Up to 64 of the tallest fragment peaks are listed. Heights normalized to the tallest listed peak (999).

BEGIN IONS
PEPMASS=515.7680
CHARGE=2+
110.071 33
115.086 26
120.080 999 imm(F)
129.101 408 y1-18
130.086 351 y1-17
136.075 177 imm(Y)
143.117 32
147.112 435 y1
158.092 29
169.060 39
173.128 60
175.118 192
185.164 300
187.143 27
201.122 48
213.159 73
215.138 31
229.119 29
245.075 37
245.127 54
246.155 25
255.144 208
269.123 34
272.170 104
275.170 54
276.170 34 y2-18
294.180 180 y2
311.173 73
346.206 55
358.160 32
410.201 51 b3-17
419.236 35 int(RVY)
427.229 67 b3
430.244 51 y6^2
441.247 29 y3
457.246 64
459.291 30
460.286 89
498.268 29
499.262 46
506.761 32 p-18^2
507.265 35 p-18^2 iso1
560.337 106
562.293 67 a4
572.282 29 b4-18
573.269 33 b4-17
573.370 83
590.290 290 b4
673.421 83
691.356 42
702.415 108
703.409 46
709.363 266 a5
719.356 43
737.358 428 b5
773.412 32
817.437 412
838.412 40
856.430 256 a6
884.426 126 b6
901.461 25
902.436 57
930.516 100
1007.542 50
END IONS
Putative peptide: [+42.0106]-ERVYFFK
Certainty: 0.40
Next best: another sequence or form - 0.60
Observed mass: 1029.521 Da

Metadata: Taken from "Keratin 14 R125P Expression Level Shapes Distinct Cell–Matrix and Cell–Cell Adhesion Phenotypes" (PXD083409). Material from Homo sapiens was analysed. Recorded for this sample: material: integrin adhesion complexes from keratinocytes; time: 72 h culture; extract: DTBP-crosslinked integrin adhesion complex isolation, in-gel trypsin digestion. Protease for the digest: trypsin. The data come from Q Exactive HF.